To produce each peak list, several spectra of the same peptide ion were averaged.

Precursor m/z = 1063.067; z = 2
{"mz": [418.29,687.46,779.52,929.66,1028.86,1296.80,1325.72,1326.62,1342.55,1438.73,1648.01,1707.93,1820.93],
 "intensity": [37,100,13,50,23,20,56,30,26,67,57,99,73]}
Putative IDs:
1. (itraq8)-IGVLIEVNC(cam)ETDFVGR | 90%
Theoretical neutral mass: 2124.1192 Da | From protein: Polyprotein of EF-Ts, chloroplastic (PETs, Q9SZD6) | Protein positions: 824-839 | Stretches of unproven order: G2-L4, N8-D12, F13-R16
Explained peaks: 418.29 [b1], 687.46 [b4], 929.66 [b6], 1028.86 [b7], 1325.72 [y11], 1326.62 [y11 isotope], 1438.73 [y12], 1648.01 [b12], 1707.93 [y15]

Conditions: The material is from Arabidopsis thaliana. The method of fragmentation was CID. The fragment scans are low resolution (about ±0.5 m/z).